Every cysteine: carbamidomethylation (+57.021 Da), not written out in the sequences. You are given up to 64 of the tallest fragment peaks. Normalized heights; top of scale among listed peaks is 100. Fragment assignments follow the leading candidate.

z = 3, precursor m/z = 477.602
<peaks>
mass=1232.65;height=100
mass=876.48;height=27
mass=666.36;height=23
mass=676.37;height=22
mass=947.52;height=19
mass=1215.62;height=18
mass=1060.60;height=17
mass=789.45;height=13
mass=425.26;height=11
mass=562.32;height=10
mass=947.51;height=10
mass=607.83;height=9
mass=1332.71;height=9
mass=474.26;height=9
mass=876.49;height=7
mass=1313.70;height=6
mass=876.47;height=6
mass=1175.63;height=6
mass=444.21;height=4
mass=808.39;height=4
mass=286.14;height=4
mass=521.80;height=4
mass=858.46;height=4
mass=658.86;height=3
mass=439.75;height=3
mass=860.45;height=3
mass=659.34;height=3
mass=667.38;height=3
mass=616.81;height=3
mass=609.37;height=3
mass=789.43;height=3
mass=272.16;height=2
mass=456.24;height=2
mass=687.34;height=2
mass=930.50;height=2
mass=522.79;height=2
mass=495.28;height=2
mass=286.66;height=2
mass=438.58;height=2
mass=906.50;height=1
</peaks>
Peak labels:
y11 1232.65
y7 876.48
y12 2+ 666.36
y5 676.37
y8 947.52
y11-NH3 1215.62
y9 1060.60
y6 789.45
y3 425.26
y4 562.32
y11-H2O 2+ 607.83
y8 2+ 474.26
y12-H2O 1313.70
y10 1175.63
int(GDL) 286.14
y9-H2O 2+ 521.80
y7-H2O 858.46
y5-NH3 659.34
int(LAS) 272.16
y8-NH3 930.50
Peptide: VVGDLASLNHHIR
Estimated confidence: high, 99%
Competing matches: none found
Monoisotopic mass: 1429.7790 Da
Intensity explained: 81%
Cleavages seen: 10 of 12
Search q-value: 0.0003

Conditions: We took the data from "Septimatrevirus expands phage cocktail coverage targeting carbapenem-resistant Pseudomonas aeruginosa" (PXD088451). Proteins were cut into peptides with trypsin. The instrument in this experiment was timsTOF HT.